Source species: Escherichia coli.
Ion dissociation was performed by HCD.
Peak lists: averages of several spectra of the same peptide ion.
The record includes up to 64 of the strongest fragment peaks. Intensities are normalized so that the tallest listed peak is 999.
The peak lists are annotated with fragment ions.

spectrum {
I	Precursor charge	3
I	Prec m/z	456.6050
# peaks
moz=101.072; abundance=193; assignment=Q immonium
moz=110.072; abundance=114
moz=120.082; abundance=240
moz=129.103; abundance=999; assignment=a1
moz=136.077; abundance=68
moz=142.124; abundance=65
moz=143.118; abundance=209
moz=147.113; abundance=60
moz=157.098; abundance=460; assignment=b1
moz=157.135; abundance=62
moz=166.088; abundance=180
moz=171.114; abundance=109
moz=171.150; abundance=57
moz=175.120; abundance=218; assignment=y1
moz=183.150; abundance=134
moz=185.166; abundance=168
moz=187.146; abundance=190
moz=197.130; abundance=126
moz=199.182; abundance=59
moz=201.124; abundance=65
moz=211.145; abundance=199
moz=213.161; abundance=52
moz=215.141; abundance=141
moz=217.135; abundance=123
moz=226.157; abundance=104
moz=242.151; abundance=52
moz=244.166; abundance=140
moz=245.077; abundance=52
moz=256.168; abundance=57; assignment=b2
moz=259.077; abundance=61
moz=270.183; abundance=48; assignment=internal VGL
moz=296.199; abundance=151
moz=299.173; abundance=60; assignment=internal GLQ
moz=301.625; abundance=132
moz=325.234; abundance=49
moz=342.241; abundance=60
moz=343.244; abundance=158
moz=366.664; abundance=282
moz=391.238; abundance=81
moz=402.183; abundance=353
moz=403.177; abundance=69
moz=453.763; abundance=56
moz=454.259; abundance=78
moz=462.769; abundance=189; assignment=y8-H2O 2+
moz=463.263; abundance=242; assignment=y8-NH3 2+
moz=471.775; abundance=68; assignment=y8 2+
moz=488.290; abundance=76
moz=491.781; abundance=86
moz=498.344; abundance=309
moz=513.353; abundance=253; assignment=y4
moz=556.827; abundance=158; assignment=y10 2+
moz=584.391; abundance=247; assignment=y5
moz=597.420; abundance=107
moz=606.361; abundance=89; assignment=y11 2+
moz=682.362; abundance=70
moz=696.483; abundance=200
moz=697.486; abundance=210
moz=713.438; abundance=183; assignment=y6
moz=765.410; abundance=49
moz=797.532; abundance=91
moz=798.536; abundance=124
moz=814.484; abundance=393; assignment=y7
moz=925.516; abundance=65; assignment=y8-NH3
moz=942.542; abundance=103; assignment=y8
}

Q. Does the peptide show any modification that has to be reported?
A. Yes. Present: carbamidomethylation on the N-terminus.

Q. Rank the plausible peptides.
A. {"[Carbamidomethyl]-VVGLQTEAPLKR": 0.99}

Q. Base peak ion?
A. Ion: a1. m/z: 129.103. Corresponds to the first residue (V), charge 1+, minus CO.